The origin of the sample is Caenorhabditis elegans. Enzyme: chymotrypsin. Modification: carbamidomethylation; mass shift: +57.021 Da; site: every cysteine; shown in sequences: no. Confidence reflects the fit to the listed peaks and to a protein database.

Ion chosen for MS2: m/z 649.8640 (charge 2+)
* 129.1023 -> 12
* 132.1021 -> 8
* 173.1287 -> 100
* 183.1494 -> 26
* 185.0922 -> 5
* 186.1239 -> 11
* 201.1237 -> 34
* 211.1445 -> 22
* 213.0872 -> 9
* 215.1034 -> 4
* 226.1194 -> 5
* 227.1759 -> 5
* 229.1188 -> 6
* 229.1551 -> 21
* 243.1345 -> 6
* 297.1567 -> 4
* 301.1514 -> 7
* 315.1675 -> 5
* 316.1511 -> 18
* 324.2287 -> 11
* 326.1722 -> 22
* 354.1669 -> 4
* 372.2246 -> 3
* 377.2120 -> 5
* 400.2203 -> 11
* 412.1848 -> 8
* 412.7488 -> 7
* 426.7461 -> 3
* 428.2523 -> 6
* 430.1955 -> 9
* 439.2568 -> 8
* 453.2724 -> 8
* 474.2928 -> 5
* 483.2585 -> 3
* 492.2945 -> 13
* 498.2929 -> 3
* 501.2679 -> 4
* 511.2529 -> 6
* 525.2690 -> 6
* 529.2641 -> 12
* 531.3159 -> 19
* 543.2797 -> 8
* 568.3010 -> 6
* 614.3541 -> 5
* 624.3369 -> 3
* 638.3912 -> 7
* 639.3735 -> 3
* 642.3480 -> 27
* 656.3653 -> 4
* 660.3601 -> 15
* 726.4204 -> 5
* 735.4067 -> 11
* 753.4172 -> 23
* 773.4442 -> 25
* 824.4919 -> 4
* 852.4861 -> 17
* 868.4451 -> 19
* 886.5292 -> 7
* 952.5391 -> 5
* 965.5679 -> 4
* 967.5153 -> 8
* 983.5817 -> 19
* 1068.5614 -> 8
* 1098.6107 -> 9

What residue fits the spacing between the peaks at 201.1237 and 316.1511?
Between the peaks lies a gap of 115.0274, matching aspartate (D), for which the residue mass is 115.0269.

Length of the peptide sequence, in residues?
The peptide is 12 residues long.

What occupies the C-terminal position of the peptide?
Leucine or isoleucine, symbol L/I.

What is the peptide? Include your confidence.
SIDPLLEGKDVL
Confidence: 0.99

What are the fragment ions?
132.1021 [y1], 474.2928 [y4], 531.3159 [y5], 660.3601 [y6], 773.4442 [y7], 886.5292 [y8], 983.5817 [y9], 492.2945 [y9^2+], 1098.6107 [y10], 201.1237 [b2], 316.1511 [b3], 639.3735 [b6], 1068.5614 [b10], 642.3480 [y6-H2O], 965.5679 [y9-H2O], 173.1287 [a2], 183.1494 [int PL-CO], 185.0922 [int DP-CO], 186.1239 [int GK], 211.1445 [int PL], 213.0872 [int DP], 215.1034 [int DV], 227.1759 [int LL], 229.1188 [int ID], 243.1345 [int LE], 297.1567 [int EGK-H2O], 301.1514 [int GKD], 315.1675 [int EGK], 324.2287 [int PLL], 326.1722 [int IDP], 400.2203 [int GKDV], 428.2523 [int LEGK], 430.1955 [int EGKD], 439.2568 [int IDPL], 453.2724 [int PLLE], 638.3912 [int PLLEGK]

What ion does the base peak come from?
The peak at m/z 173.1287 comes from a2, that is, the first 2 residues (SI), charge 1+, minus CO.

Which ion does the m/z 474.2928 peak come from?
That's y4 at m/z 474.2928, in other words the last 4 residues (KDVL), charge 1+.

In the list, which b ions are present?
b2, b3, b6 and b10.